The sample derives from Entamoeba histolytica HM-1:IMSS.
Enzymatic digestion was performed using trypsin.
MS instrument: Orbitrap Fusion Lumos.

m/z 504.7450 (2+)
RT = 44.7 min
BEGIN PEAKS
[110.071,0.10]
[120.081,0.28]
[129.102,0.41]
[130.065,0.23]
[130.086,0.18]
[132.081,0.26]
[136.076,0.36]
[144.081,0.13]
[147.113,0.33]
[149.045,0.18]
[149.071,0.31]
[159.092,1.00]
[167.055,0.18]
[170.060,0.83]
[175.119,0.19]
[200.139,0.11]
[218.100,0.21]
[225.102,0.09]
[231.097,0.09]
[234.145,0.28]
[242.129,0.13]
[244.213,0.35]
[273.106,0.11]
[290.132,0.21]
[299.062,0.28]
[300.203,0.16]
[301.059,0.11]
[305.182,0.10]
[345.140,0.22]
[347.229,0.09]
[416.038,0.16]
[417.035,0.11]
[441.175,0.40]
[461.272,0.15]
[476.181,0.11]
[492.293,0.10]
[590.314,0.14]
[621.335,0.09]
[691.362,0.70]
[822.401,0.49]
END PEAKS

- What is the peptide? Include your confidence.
  WMTENISK
How sure: very high
Other contenders: none in contention

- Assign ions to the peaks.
  129.102 is y1-H2O, 130.086 is y1-NH3, 147.113 is y1, 159.092 is W immonium, 234.145 is y2, 290.132 is a2, 345.140 is internal TEN, 347.229 is y3, 461.272 is y4, 476.181 is internal MTEN, 590.314 is y5, 691.362 is y6, 822.401 is y7